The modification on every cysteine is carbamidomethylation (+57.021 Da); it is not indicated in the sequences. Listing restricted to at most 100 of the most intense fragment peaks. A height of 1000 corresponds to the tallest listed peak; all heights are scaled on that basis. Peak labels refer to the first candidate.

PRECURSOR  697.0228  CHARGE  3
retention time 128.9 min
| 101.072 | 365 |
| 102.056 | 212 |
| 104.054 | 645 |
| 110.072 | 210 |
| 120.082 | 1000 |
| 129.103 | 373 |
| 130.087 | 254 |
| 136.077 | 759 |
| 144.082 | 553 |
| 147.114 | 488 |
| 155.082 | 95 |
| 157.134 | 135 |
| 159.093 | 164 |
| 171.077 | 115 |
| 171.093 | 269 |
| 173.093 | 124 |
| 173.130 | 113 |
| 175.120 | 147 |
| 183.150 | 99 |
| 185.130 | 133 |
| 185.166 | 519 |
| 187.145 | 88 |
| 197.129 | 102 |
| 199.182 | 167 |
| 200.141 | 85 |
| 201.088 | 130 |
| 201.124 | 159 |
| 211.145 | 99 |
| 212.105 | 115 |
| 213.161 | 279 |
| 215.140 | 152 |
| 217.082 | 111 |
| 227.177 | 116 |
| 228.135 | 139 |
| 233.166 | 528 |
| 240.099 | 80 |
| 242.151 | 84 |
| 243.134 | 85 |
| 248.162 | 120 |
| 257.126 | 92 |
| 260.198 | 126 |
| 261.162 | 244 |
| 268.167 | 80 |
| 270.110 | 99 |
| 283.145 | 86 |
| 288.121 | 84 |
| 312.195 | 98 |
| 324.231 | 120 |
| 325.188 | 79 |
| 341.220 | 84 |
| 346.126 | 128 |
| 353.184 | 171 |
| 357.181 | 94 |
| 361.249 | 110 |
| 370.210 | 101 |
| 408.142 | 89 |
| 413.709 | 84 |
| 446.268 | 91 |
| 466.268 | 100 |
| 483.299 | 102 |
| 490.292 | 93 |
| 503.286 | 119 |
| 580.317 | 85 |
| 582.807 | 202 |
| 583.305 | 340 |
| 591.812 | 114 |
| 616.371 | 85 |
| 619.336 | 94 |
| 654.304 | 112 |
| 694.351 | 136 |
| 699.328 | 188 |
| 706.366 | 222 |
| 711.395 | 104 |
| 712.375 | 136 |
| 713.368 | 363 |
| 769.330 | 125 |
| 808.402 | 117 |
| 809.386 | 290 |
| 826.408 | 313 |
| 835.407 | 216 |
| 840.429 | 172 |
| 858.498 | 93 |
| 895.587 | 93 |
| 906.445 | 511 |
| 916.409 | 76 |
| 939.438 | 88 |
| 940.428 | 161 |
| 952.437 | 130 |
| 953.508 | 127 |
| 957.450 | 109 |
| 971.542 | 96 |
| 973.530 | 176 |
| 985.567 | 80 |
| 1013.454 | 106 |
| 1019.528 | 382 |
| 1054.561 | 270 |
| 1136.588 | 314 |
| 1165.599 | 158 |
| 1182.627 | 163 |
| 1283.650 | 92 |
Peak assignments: 104.054 Imm-M | 906.445 y8 | 147.114 y1 | 1019.528 y9 | 129.103 y1-H2O | 101.072 a1 | 826.408 b7 | 809.386 b7-NH3 | 130.087 y1-NH3 | 706.366 y6 | 835.407 y7 | 102.056 Imm-E | 353.184 b3-NH3 | 940.428 b8-NH3 | 1165.599 b10-H2O | 694.351 b6-H2O | 712.375 b6 | 346.126 internal ESE | 248.162 y2 | 808.402 b7-H2O | 361.249 y3 | 957.450 b8 | 483.299 b4 | 370.210 b3 | 466.268 b4-NH3 | 270.110 internal AES-H2O | 619.336 y5 | 490.292 y4 | 257.126 b2 | 939.438 b8-H2O | 580.317 b5-H2O | 288.121 internal AES | 240.099 b2-NH3
Top hit: QQLIDNNMLIAESEELTK
Match probability: 0.99
Precursor error: +2.7 ppm
Matched intensity: 36%
Backbone bonds with an ion: 15 of 17
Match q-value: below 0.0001
Species: Candida albicans
Measured neutral mass: 2088.047 Da
Residues the ladder does not order: D5-N6

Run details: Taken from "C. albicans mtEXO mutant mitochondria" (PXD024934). The analysed material came from Candida albicans. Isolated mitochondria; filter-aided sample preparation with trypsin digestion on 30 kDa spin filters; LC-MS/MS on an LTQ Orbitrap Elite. Sample details: material: isolated mitochondria; extract: FASP trypsin digest. Protease for the digest: trypsin. The peptide ions were fragmented by HCD; the mass spectrometer was LTQ Orbitrap Elite.